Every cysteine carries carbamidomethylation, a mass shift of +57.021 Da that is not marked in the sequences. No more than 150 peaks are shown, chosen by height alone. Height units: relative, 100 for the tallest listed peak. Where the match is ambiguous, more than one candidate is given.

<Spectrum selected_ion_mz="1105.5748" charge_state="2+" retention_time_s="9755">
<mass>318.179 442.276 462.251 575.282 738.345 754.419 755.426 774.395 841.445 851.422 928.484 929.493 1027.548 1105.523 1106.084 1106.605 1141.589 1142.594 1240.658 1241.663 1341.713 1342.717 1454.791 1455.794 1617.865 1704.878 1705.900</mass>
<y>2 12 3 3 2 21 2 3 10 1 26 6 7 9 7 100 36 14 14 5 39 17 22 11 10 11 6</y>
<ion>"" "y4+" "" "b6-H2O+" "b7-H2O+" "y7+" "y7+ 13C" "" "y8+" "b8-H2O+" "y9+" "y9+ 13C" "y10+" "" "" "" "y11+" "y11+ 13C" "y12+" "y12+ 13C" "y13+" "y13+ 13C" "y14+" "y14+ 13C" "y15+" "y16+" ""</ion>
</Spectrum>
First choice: VYTAASYITVNVSSPNTPGLR
Assignment confidence: confident
PTMs: none; Elemental formula: C98H156N26O32; Precursor error: -1.3 ppm; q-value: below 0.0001; From protein: Dihydroorotate dehydrogenase (quinone) (pyrD, Q88L40); Location: 161-181; Neutral mass: 2209.135 Da

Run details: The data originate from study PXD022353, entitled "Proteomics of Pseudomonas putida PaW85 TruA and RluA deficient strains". Species sampled: Pseudomonas putida KT2440. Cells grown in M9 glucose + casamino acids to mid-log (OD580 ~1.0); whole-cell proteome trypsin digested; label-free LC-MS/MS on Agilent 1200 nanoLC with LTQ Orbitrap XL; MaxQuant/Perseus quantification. Sample conditions: strain: PaW85 (KT2440 isogenic); material: whole cells; genotype: rluA deletion; medium: M9 glucose + casamino acids; time: mid-log phase. Digested with trypsin. Acquired on LTQ Orbitrap XL.